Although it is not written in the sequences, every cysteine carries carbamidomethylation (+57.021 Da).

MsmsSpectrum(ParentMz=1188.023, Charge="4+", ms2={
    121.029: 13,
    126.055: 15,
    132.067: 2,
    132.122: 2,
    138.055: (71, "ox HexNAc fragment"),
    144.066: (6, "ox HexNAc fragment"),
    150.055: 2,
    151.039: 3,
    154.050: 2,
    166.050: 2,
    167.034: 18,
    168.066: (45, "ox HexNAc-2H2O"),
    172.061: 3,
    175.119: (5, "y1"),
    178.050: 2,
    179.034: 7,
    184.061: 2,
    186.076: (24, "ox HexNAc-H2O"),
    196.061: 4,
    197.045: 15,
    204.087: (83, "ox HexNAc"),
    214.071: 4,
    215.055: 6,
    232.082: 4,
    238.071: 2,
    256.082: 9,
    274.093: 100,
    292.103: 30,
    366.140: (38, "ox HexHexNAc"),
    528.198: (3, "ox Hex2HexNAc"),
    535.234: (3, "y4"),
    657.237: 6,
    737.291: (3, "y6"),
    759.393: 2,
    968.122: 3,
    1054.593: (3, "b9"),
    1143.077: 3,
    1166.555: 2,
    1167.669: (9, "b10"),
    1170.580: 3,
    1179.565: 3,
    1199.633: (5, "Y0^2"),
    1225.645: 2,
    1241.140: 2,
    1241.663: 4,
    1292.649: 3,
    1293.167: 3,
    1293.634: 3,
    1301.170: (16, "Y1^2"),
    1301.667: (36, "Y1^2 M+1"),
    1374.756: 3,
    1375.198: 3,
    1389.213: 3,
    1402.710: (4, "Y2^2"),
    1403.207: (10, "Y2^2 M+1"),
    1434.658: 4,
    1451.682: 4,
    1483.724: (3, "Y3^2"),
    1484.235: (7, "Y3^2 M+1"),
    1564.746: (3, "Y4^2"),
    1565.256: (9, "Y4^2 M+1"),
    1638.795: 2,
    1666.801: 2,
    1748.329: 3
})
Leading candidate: KIESINQQLLPLGNISDNMDR, glycosylated (about 2351 Da of glycan, composition uncertain) [highly likely, 90%]
Observed mass: 4748.063 Da

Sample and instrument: Organism: Homo sapiens. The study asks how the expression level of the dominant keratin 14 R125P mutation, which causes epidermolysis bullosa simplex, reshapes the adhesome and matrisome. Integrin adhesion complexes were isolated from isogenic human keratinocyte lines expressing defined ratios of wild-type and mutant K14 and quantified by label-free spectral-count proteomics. Conditions of this sample: material: integrin adhesion complexes from keratinocytes; time: 72 h culture; extract: DTBP-crosslinked integrin adhesion complex isolation, in-gel trypsin digestion. The protein sample was treated with trypsin for digestion. Tandem mass spectra were obtained on Q Exactive HF.